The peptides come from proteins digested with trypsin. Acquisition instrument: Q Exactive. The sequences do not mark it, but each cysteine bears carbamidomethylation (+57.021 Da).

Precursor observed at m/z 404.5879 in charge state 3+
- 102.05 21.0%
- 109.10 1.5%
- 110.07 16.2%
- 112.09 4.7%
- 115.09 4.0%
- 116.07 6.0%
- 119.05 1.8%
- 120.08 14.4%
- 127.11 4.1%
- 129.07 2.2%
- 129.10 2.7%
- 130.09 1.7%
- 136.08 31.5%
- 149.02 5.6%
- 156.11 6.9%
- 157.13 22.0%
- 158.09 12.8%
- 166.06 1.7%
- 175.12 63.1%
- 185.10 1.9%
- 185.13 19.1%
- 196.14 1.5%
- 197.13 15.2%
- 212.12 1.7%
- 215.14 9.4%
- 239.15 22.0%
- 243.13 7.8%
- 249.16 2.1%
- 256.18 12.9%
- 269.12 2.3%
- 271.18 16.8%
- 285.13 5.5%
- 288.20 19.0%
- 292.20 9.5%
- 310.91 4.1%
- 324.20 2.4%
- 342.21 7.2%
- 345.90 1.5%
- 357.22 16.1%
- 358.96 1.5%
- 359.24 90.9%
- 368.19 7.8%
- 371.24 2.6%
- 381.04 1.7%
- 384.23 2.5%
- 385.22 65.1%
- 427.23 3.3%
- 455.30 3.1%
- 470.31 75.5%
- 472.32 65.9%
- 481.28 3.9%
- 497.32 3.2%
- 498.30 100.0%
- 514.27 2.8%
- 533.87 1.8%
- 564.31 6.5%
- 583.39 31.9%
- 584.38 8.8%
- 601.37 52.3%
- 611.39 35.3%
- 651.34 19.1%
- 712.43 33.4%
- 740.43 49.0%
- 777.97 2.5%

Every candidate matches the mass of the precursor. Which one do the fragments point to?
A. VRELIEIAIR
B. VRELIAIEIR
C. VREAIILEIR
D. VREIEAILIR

Result: A, VRELIEIAIR.

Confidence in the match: confident
Peak assignments: imm. E at 102.05, imm. R-17 at 112.09, b2-17(2+) at 120.08, IA-28 internal at 157.13, y1-17 at 158.09, y1 at 175.12, IA internal at 185.13, EL-28 internal at 215.14, b2-17 at 239.15, EL internal at 243.13, b2 at 256.18, y2-17 at 271.18, y2 at 288.20, y3-17 at 342.21, a3 at 357.22, y3 at 359.24, b3-17 at 368.19, b3 at 385.22, y4-17 at 455.30, a4 at 470.31, y4 at 472.32, b4-17 at 481.28, b4 at 498.30, a5 at 583.39, y5 at 601.37, b5 at 611.39, a6 at 712.43, b6 at 740.43